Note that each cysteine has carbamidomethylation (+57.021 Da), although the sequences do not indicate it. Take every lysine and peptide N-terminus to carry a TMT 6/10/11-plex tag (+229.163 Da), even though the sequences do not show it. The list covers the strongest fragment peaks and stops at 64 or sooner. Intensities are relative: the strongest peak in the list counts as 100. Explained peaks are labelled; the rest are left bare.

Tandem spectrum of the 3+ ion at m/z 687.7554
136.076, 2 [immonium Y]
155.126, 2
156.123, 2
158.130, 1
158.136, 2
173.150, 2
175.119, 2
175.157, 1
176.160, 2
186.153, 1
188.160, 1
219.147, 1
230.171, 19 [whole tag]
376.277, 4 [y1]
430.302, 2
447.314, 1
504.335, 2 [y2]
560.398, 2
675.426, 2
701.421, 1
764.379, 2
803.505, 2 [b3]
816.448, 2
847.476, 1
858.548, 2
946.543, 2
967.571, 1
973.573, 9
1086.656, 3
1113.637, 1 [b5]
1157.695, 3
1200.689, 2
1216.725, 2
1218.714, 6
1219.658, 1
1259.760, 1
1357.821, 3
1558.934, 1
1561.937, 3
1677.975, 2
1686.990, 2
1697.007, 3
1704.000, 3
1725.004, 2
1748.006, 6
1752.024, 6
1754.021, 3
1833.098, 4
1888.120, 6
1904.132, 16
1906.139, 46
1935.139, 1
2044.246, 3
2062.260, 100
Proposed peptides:
  SKEYFSKQK (0.90)
PTMs: only the fixed ones
Formula: C84[13C]16H161N17[15N]4O24
Monoisotopic mass: 2060.2442 Da
Error: +0.1 ppm
Share of listed intensity explained: 10%
Bonds covered: 4 of 8
Source protein: Peroxiredoxin-1 (PRDX1, Q06830)
Neutral mass: 2060.244 Da
Stretches of unproven order: S1-E3, Y4-F5, S6-K7

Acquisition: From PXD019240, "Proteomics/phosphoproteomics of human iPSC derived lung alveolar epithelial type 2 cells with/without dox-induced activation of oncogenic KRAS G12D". The sample was sourced from Homo sapiens. Conditions of this sample: strain: iPSC line with NKX2-1 GFP and SFTPC tdTomato reporters; material: iPSC-derived alveolar epithelial type 2 cells; genotype: doxycycline-inducible KRAS G12D in AAVS1; extract: whole proteome; tmt mix: doxycycline vs vehicle. For digestion, trypsin was used. Which instrument? Q Exactive HF-X. The software merged each recognised isotope cluster into one peak at charge 1.